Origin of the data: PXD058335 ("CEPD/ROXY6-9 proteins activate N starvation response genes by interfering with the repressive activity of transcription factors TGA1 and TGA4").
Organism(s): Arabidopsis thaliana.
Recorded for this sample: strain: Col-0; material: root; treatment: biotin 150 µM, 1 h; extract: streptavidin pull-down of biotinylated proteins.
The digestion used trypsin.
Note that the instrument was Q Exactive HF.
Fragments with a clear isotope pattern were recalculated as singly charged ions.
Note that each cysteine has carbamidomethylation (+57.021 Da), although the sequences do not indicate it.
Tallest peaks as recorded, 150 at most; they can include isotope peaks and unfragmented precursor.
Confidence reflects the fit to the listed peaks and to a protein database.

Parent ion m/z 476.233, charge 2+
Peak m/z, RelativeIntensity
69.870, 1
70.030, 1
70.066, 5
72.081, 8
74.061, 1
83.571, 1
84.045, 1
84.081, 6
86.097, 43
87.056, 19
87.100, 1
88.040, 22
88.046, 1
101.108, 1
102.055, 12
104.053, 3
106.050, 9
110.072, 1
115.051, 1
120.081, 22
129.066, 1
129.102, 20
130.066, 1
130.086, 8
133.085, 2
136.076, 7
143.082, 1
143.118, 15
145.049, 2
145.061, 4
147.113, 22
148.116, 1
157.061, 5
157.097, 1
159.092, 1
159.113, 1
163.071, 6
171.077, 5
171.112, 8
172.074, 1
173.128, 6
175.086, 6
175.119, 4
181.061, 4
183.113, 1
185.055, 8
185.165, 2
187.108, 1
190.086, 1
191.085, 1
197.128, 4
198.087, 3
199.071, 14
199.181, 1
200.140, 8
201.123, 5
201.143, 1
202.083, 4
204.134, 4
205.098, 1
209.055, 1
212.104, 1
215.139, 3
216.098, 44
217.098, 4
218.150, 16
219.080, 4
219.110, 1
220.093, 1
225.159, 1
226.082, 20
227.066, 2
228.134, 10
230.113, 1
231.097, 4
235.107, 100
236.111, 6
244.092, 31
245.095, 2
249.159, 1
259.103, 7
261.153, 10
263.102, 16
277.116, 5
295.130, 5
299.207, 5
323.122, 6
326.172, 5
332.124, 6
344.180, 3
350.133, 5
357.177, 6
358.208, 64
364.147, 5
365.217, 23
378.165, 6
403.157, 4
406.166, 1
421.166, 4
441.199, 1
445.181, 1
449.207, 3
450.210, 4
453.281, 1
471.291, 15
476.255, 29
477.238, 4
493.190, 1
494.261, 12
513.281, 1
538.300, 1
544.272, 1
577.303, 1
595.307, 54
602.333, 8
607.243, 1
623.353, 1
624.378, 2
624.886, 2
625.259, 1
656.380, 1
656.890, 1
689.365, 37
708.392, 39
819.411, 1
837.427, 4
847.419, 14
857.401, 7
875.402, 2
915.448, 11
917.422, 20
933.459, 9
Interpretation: DFSMLPGGK (prob. 0.99)
Modifications: none
Chemical formula: C42H66N10O13S
Explained intensity: 39%
Cleavages seen: 7 of 8
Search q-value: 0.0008
Residues the ladder does not order: D1-F2
Labelled peaks: a2 (235.107), y4 (358.208), L/I immonium (86.097), y7 (689.365), F immonium (120.081), a1 (88.040), y1 (147.113), y1-H2O (129.102), b2 (263.102), y5 (471.291), y3 (261.153), y6 (602.333), y1-NH3 (130.086), a2+i (236.111), b3-H2O (332.124), K-NH3 immonium (84.081), b3 (350.133), P immonium (70.066), y2 (204.134), M immonium (104.053), int(PGG) (212.104), y2-NH3 (187.108), L/I immonium+i (87.100), y8-NH3 (819.411), y1+i (148.116), K immonium (101.108)